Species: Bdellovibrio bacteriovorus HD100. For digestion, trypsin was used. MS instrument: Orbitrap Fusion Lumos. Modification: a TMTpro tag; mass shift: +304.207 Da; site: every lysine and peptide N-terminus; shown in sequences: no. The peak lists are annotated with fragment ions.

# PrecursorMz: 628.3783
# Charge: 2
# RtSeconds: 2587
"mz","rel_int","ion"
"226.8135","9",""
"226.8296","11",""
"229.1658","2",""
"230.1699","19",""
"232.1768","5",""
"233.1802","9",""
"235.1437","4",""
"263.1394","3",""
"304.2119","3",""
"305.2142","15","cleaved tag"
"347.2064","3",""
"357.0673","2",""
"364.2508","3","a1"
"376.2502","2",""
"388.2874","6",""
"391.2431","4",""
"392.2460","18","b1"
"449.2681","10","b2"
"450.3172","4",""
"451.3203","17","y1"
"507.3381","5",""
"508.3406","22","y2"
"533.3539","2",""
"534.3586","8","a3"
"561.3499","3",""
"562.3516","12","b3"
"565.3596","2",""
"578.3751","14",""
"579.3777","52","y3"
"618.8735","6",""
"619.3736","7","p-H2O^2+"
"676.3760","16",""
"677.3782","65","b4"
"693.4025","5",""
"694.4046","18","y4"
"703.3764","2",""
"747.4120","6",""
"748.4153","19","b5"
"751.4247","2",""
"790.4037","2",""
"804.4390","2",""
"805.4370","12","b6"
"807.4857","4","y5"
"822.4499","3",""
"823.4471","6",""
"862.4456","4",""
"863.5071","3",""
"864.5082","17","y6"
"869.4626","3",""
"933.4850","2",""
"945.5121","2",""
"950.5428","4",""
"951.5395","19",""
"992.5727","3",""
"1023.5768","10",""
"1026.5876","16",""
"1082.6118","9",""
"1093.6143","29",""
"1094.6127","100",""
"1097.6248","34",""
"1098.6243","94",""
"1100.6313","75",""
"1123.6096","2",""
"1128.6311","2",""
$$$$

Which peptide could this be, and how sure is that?
SGLDAGK
Est. probability: 99%

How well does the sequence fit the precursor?
A theoretical m/z of 628.3787 puts the error at -0.7 ppm.

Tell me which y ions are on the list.
y1, y2, y3, y4, y5 and y6.

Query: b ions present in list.
b1, b2, b3, b4, b5 and b6.